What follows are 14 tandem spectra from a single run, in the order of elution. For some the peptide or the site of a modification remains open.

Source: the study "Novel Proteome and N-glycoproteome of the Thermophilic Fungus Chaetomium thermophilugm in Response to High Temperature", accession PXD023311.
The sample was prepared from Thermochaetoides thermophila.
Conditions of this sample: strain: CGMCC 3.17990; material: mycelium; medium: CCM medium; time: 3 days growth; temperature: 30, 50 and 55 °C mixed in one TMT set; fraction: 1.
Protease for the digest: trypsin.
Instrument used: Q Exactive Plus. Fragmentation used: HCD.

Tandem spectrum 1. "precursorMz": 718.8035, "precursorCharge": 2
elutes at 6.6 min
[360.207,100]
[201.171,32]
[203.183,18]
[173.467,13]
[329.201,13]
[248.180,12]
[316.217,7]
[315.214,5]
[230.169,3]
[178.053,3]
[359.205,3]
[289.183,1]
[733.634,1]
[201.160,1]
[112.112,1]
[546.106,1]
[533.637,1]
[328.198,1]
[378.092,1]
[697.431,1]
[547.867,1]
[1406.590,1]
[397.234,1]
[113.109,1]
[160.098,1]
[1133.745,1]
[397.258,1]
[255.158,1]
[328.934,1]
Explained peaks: none made
Candidate sequences: no peptide assigned
Neutral mass: 1435.592 Da

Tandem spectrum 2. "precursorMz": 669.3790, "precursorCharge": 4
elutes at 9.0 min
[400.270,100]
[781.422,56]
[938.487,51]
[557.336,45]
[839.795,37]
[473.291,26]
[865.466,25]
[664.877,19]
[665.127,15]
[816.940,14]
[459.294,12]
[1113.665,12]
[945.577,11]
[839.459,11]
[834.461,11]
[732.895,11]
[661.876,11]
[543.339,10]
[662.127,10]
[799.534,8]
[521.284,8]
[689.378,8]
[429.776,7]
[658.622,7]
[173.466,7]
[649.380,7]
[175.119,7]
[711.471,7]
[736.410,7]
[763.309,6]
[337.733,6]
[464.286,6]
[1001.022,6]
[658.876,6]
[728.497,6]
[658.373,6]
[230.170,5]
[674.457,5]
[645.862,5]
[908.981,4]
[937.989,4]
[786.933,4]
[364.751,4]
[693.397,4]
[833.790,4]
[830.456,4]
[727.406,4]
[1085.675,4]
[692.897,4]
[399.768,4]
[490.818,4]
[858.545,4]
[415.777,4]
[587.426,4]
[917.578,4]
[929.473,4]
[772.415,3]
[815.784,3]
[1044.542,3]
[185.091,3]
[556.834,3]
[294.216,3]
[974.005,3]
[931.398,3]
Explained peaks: none made
Candidate sequences: no reliable match
Neutral mass: 2673.487 Da

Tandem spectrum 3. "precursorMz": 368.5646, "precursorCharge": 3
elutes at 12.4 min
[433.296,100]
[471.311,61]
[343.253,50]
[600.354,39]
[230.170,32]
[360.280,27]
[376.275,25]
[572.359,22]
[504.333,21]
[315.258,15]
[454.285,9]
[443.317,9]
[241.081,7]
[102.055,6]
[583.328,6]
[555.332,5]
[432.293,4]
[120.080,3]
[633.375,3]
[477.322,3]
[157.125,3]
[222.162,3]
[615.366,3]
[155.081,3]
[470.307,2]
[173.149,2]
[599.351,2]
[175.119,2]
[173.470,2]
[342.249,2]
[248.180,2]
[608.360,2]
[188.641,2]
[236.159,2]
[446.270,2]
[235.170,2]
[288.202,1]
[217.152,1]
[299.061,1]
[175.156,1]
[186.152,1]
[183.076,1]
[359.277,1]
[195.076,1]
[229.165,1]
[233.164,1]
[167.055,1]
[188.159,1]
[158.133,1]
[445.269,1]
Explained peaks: none made
Candidate sequences: unknown
Neutral mass: 1102.672 Da

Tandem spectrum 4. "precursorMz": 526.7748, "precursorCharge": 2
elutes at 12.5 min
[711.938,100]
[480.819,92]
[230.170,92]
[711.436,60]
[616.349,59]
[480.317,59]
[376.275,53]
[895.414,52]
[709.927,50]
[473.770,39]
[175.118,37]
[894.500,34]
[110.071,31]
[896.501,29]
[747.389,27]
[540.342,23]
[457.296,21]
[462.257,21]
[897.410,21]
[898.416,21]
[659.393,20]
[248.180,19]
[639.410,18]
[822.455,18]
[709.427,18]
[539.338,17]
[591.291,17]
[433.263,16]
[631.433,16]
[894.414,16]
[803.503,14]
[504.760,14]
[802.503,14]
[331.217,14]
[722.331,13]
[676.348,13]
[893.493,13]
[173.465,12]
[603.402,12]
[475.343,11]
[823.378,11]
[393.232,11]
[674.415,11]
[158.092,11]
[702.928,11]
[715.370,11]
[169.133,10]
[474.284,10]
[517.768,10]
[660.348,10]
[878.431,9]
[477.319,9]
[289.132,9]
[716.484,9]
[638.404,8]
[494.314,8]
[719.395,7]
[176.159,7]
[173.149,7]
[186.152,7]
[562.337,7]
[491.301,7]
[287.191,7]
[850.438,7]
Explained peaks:
* 175.118 = y1
* 591.291 = y5
* 722.331 = y6
* 331.217 = b1
* 462.257 = b2
* 747.389 = b5
* 878.431 = b6
* 158.092 = y1-NH3
* 289.132 = y2-NH3
* 719.395 = a5
* 850.438 = a6
* 517.768 = precursor-H2O²⁺
* 230.170 = intact tag
Candidate sequences:
  (+229.16)-TMPTSMR (75%)
  another sequence or form (25%)
Neutral mass: 1051.535 Da

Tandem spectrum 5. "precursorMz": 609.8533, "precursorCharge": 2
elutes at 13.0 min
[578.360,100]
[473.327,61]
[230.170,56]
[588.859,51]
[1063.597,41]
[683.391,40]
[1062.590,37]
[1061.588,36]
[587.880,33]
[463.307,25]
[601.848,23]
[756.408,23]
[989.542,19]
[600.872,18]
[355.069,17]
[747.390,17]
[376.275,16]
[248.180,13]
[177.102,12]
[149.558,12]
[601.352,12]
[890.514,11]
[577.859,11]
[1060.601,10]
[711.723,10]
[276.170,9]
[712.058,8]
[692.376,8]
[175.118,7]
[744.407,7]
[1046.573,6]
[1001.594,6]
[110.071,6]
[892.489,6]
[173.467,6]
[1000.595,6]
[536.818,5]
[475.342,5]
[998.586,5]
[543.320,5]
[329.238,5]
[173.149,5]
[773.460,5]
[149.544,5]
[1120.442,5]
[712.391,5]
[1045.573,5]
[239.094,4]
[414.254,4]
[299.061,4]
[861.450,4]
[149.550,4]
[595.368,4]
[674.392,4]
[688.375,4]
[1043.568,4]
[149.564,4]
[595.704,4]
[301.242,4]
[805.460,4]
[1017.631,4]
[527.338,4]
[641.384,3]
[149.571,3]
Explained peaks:
* 376.275 = y1
* 463.307 = y2
* 692.376 = y4
* 805.460 = y5
* 892.489 = y6
* 414.254 = b2
* 527.338 = b3
* 641.384 = b4
* 756.408 = b5
* 230.170 = intact tag
Candidate sequences:
  (+229.16)-PSLNDSK(+229.16) (85%)
  another sequence or form (15%)
Mods: a TMT 6/10/11-plex tag on the N-terminus and a TMT 6/10/11-plex tag on K7; Chemical formula: C47[13C]8H93N11[15N]2O17; Calculated mass: 1217.7021 Da; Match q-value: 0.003; From protein: Uncharacterized protein (CTHT_0066520, G0SGJ2); Protein positions: 2-8; Organism: Chaetomium thermophilum; Neutral mass: 1217.692 Da; Order taken from the database: none

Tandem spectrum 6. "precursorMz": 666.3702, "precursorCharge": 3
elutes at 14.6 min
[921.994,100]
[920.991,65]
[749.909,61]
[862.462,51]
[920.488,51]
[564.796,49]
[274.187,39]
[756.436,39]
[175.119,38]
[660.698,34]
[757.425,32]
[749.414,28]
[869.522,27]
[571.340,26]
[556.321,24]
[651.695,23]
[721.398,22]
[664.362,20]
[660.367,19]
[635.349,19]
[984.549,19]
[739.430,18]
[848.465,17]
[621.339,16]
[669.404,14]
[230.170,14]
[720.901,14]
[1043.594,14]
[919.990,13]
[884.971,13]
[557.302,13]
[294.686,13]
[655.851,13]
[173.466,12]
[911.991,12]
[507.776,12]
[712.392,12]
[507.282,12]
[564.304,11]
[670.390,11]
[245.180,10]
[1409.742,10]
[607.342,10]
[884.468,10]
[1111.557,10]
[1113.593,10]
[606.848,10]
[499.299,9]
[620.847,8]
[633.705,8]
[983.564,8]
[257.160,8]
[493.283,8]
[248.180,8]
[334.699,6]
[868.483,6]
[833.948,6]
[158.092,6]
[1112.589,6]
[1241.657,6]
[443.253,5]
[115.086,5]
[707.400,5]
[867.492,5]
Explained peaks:
* 175.119 = y1
* 274.187 = y2
* 499.299 = y4
* 556.321 = y5
* 669.404 = y6
* 756.436 = y7
* 869.522 = y8
* 983.564 = y9
* 294.686 = b3²⁺
* 507.282 = b7²⁺
* 564.304 = b8²⁺
* 620.847 = b9²⁺
* 664.362 = b10²⁺
* 720.901 = b11²⁺
* 749.414 = b12²⁺
* 158.092 = y1-NH3
* 257.160 = y2-NH3
* 571.340 = b3-NH3
* 334.699 = b4-NH3²⁺
* 739.430 = b5-NH3
* 867.492 = b6-NH3
* 655.851 = b10-NH3²⁺
* 712.392 = b11-NH3²⁺
* 660.367 = precursor-NH3³⁺
* 230.170 = intact tag
* 660.698 = precursor-NH3³⁺ iso1
* 721.398 = b11²⁺ iso1
* 749.909 = b12²⁺ iso1
Candidate sequences:
  (+229.16)-TTRPAQENISLGPQVR at M+1 (90%)
Mods: a TMT 6/10/11-plex tag on the N-terminus; Chemical formula: C82[13C]4H147N26[15N]O27; Calculated mass: 1995.1064 Da; Neutral mass: 1996.089 Da (M+1 peak); Order taken from the database: T1-R3, P4-E7, P13-Q14

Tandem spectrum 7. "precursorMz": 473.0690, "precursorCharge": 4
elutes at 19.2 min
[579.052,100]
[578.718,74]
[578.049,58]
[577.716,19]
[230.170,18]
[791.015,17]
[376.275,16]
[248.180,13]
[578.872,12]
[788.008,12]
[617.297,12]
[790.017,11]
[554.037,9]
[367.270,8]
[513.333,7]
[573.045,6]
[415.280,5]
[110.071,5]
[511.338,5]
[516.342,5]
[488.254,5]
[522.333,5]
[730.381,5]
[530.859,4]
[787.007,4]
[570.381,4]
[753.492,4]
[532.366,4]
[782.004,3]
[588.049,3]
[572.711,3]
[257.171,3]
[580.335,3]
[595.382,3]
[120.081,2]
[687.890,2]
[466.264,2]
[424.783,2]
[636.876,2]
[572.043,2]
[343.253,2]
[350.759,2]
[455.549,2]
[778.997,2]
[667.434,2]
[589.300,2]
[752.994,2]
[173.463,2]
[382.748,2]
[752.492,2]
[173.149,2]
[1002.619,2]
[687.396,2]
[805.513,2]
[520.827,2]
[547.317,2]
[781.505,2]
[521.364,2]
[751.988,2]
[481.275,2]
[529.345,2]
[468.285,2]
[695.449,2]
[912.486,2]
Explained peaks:
* 376.275 = y1
* 367.270 = y2²⁺
* 424.783 = y3²⁺
* 530.859 = y5²⁺
* 595.382 = y6²⁺
* 516.342 = y7³⁺
* 343.253 = b1
* 350.759 = b2²⁺
* 415.280 = b3²⁺
* 578.872 = b6²⁺
* 230.170 = intact tag
Candidate sequences:
  (+229.16)-LK(+229.16)ELVDK(+229.16)K(+229.16) (85%)
  another sequence or form (15%)
Mods: a TMT 6/10/11-plex tag on the N-terminus, a TMT 6/10/11-plex tag on K2, a TMT 6/10/11-plex tag on K7 and a TMT 6/10/11-plex tag on K8; Chemical formula: C76[13C]16H161N15[15N]4O21; Calculated mass: 1888.2533 Da; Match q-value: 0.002; From protein: glutamine--tRNA ligase (CTHT_0030930, G0S470); Protein positions: 359-366; Organism: Chaetomium thermophilum; Neutral mass: 1888.247 Da; Order taken from the database: L4-V5

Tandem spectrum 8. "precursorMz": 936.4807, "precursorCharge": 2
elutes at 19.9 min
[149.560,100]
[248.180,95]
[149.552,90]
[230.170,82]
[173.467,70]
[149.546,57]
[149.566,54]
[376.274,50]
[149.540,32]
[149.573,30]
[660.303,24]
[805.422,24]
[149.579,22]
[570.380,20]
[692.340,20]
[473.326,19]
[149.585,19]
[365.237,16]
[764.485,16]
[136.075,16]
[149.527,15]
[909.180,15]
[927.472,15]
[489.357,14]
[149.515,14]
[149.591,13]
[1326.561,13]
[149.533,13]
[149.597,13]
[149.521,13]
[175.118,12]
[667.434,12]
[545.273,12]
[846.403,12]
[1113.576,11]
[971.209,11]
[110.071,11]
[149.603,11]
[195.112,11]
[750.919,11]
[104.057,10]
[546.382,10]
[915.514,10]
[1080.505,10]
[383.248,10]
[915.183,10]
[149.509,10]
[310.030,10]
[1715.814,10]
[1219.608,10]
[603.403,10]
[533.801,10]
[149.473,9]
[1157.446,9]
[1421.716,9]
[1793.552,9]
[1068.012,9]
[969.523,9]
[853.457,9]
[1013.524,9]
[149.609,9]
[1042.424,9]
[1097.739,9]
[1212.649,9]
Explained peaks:
* 376.274 = y1
* 546.382 = y3
* 1113.576 = y8
* 1212.649 = y9
* 545.273 = b3
* 660.303 = b4
* 846.403 = b6
* 1326.561 = b10
* 927.472 = precursor-H2O²⁺
* 136.075 = imm(Y)
* 230.170 = intact tag
Candidate sequences:
  (+229.16)-EGEDVSMYGEAVK(+229.16) (50%)
  another sequence or form (50%)
Neutral mass: 1870.947 Da

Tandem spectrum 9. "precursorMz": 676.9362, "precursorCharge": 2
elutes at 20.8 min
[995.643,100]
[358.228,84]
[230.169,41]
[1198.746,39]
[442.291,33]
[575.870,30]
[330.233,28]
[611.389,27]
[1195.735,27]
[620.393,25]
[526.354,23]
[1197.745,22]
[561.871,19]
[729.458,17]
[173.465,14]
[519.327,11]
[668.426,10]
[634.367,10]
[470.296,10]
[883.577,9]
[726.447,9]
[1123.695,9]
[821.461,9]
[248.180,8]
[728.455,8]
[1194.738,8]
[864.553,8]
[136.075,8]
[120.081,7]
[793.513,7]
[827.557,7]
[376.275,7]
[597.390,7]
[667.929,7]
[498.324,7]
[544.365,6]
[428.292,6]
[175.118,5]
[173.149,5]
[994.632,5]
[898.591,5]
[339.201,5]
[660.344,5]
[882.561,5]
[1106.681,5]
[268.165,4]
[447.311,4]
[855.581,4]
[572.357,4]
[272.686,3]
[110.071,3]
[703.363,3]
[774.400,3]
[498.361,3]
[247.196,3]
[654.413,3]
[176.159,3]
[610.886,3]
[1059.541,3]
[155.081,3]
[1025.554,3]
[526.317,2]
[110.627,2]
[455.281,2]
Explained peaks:
* 470.296 = y5
* 827.557 = y6
* 898.591 = y7
* 995.643 = y8
* 498.324 = y8²⁺
* 358.228 = b1
* 455.281 = b2
* 526.317 = b3
* 883.577 = b4
* 442.291 = b4²⁺
* 519.327 = b6²⁺
* 575.870 = b7²⁺
* 611.389 = b8²⁺
* 330.233 = a1
* 855.581 = a4
* 667.929 = precursor-H2O²⁺
* 668.426 = precursor-NH3²⁺
* 155.081 = int. PG
* 268.165 = int. PGL
* 339.201 = int. PGLA
* 526.354 = int. PAK(+229.16)
* 793.513 = int. PAK(+229.16)PGL
* 230.169 = intact tag
Candidate sequences:
  (+229.16)-QPAK(+229.16)PGLAL (95%)
Mods: a TMT 6/10/11-plex tag on the N-terminus and a TMT 6/10/11-plex tag on K4; Chemical formula: C57[13C]8H111N13[15N]2O15; Calculated mass: 1351.8593 Da; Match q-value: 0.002; From protein: Arylalkylamine N-acetyltransferase-like protein (CTHT_0029640, G0S8E9); Protein positions: 334-342; Organism: Chaetomium thermophilum; Neutral mass: 1351.858 Da; Order taken from the database: P5-G6

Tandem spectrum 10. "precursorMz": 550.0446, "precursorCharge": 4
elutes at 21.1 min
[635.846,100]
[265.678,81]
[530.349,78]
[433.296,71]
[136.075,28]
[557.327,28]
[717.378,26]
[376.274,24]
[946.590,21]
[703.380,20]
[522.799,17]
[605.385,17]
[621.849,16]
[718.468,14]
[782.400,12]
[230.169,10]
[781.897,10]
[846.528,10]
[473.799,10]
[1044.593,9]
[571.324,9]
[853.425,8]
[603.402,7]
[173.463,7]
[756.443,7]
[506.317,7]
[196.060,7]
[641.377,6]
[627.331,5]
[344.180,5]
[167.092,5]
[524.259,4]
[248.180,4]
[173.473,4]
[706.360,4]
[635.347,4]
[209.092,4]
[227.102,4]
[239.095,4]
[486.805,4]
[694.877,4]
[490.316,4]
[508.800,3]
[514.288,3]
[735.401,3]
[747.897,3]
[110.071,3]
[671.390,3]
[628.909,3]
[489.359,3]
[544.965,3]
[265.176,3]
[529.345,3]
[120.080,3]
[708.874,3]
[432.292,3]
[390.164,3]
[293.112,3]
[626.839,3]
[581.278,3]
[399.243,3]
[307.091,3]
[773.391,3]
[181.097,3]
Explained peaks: none made
Candidate sequences: no peptide assigned
Neutral mass: 2196.149 Da

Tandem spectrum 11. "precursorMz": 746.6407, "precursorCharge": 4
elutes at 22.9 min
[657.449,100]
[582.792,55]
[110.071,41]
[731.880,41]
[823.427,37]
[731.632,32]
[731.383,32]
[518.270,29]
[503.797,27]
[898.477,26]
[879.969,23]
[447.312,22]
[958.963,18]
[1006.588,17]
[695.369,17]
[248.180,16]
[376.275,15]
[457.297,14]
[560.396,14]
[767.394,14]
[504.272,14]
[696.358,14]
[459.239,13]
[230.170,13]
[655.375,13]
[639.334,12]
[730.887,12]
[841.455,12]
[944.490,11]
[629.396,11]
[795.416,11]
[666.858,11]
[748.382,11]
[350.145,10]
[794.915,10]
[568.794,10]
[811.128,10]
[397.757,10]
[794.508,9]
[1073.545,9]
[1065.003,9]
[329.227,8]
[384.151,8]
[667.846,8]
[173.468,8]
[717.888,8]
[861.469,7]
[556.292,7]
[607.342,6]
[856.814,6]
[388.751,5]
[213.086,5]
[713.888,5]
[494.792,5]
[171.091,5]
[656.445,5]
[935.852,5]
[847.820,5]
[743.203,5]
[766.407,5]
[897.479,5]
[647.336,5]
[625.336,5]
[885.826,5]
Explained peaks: none made
Candidate sequences: no peptide assigned
Neutral mass: 2982.534 Da

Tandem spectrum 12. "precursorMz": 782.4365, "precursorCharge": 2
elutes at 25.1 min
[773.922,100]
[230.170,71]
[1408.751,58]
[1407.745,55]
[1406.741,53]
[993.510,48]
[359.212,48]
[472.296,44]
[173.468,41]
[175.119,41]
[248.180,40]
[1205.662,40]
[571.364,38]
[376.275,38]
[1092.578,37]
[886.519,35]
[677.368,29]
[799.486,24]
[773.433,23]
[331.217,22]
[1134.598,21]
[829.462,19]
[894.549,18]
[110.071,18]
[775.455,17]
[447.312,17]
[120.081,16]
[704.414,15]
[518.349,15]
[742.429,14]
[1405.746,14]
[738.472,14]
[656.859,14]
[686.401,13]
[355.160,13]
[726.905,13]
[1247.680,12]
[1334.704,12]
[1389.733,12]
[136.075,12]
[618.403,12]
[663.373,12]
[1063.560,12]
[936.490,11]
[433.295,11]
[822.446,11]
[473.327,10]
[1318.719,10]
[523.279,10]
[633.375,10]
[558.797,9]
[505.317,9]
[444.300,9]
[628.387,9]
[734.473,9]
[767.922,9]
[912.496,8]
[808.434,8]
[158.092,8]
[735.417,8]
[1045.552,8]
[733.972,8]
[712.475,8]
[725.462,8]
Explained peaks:
* 175.119 = y1
* 628.387 = y6
* 742.429 = y7
* 1063.560 = y10
* 822.446 = b6
* 936.490 = b7
* 1134.598 = b9
* 1389.733 = b12
* 158.092 = y1-NH3
* 1045.552 = y10-H2O
* 523.279 = y10-H2O²⁺
* 473.327 = a3
* 773.433 = precursor-H2O²⁺
* 773.922 = precursor-NH3²⁺
* 136.075 = imm(Y)
* 230.170 = intact tag
Candidate sequences:
  (+229.16)-ASIYSANTPAALR (35%)
  another sequence or form (65%)
Neutral mass: 1562.858 Da

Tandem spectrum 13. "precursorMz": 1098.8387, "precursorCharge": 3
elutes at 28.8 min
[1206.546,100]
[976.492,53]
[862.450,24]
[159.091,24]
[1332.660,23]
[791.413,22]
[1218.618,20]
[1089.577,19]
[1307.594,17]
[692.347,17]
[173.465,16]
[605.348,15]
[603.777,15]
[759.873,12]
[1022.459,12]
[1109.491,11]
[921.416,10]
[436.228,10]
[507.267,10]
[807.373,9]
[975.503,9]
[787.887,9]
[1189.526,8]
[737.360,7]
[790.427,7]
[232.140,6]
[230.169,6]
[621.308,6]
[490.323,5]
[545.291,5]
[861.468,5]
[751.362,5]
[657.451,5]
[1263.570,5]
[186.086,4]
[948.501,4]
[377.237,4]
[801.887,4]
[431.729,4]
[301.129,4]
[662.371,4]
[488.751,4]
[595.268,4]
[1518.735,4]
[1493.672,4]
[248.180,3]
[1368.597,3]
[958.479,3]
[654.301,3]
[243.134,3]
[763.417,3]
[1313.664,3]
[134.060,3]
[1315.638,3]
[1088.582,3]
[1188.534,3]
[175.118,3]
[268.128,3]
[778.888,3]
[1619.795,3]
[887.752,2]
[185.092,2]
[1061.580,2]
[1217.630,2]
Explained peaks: none made
Candidate sequences: not identified
Neutral mass: 3293.494 Da

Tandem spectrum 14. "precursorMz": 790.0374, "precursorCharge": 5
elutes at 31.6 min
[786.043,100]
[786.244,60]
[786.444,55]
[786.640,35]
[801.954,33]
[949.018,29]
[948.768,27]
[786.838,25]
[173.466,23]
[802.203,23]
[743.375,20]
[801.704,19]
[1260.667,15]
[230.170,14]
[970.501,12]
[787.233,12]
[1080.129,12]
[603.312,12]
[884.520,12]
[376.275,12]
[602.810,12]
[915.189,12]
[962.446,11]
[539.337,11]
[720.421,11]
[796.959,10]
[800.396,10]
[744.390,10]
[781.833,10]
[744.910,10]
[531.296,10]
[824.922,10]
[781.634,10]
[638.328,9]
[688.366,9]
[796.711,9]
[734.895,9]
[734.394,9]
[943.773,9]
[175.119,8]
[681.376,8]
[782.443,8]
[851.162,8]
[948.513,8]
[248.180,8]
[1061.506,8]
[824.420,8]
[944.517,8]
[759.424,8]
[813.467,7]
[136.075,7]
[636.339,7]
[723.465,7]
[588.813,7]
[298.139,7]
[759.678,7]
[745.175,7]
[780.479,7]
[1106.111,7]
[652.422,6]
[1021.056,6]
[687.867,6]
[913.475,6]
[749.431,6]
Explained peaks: none made
Candidate sequences: unidentified
Neutral mass: 3945.151 Da